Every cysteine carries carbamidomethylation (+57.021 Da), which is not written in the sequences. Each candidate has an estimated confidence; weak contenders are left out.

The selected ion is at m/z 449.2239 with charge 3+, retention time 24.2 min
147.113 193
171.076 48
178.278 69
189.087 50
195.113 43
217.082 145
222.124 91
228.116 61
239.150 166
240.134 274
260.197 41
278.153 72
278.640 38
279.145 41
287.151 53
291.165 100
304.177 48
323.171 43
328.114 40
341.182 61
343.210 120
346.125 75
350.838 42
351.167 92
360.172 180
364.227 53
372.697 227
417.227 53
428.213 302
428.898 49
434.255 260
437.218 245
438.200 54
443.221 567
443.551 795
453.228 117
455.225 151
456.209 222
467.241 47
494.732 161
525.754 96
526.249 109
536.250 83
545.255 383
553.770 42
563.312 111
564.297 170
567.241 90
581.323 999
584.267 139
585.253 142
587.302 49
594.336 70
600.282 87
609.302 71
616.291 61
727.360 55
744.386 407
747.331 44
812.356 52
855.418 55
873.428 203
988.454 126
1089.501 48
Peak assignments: y1 147.113, y2 278.153, y3 434.255, y4 581.323, y4++ 291.165, y5 744.386, y5++ 372.697, y6 873.428, y6++ 437.218, y7 988.454, y7++ 494.732, y8 1089.501, y8++ 545.255, y9++ 609.302, b9++ 600.282, y3-NH3 417.227, y4-H2O 563.312, y4-NH3 564.297, y5-NH3 727.360, y6-H2O 855.418, y6-H2O++ 428.213, y8-H2O++ 536.250, b2-H2O 239.150, b2-NH3 240.134, b3-NH3 341.182, b4-H2O 455.225, b4-NH3 456.209, b4-H2O++ 228.116, b5-H2O 584.267, b5-NH3 585.253, b6-H2O 747.331, b8-H2O++ 525.754, b8-NH3++ 526.249, precursor-H2O+++ 443.221, precursor-NH3+++ 443.551, int(TD-CO) 189.087, int(TD) 217.082, int(FR) 304.177, int(TDE-H2O) 328.114, int(TDE) 346.125, int(YFR) 467.241
Putative IDs:
1. QKTDEYFRMK (0.99)
Measured neutral mass: 1344.650 Da

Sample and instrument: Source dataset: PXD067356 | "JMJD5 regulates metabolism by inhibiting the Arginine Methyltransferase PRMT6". The study covers Homo sapiens and Mus musculus. Sample details: genotype: JMJD5 wild type. Peptides were produced with trypsin as the protease. Data were collected with HCD fragmentation on Orbitrap Fusion Lumos.